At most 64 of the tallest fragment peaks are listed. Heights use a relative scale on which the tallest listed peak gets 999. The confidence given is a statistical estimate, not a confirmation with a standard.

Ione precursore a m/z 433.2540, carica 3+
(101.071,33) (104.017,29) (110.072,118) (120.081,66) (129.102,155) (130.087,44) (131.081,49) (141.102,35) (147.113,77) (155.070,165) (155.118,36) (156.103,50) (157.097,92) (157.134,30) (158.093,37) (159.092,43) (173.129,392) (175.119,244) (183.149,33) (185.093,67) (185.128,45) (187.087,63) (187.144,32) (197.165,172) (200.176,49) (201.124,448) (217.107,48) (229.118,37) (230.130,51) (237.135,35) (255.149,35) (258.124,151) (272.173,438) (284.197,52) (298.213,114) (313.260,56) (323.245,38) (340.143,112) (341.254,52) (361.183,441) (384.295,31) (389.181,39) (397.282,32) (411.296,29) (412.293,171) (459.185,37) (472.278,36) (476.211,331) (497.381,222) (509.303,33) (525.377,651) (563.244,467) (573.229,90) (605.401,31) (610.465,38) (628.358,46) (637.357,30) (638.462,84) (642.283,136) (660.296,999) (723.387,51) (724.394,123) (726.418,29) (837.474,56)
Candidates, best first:
1. KVLAIIPSN(+0.98)GER (99%)
Modified residues: deamidation on N9; Chemical formula: C57H100N16O18; Theoretical neutral mass: 1296.7402 Da; Mass error: +0.0 ppm; Matched intensity: 56%; Bond coverage: 8 of 11; Residues whose order the peaks leave open: K1-L3, G10-E11
Peak identities: 175.12 y1; 361.18 y3; 476.21 y4; 563.24 y5; 660.30 y6; 341.25 b3; 412.29 b4; 525.38 b5; 638.46 b6; 158.09 y1-NH3; 459.19 y4-NH3; 642.28 y6-H2O; 323.25 b3-H2O; 200.18 a2; 313.26 a3; 384.30 a4; 497.38 a5; 610.47 a6; 157.10 internal PS-CO; 157.13 internal LA-CO; 185.09 internal PS; 185.13 internal LA; 284.20 internal VLA; 298.21 internal LAI; 397.28 internal VLAI; 411.30 internal LAII

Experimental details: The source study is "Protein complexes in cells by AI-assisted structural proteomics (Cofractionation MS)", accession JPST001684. Species of origin: Bacillus subtilis subsp. subtilis str. 168. Proteolysis: trypsin. The mass spectrometer was Q Exactive.